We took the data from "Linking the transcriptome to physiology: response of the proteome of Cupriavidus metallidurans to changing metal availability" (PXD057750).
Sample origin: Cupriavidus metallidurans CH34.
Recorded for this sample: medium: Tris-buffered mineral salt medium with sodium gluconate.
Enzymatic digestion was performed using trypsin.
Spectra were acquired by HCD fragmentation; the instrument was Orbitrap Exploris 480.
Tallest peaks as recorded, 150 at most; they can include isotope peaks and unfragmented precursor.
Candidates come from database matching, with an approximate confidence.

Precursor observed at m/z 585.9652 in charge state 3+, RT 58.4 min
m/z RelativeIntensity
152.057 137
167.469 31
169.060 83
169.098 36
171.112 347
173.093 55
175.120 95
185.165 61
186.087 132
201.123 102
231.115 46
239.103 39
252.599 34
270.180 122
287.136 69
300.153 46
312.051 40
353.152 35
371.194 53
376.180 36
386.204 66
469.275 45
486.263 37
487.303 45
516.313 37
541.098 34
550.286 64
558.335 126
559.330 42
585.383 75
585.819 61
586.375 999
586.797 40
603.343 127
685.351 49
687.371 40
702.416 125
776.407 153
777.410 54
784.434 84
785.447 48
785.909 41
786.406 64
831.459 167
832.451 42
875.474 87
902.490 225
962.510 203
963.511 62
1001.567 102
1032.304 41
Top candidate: GQTEIGAHSVSMAAAAVR, firm, 99%
Calculated mass: 1754.8734 Da; Share of listed intensity explained: 28%; Bond coverage: 9 of 17; Organism: Cupriavidus metallidurans; Observed mass: 1754.874 Da; Order taken from the database: G1-Q2, E4-A7, S11-M12, A14-V17
Interpreted peaks:
  169.060 b2-NH3+
  175.120 y1+
  186.087 b2+
  287.136 b3+
  300.153 EIG internal
  371.194 EIGA internal
  487.303 y5+
  550.286 y11++
  558.335 y6+
  776.407 y8+
  777.410 y8+ isotope
  785.909 y16++
  786.406 y16++ isotope
  875.474 y9+
  962.510 y10+
  963.511 y10+ isotope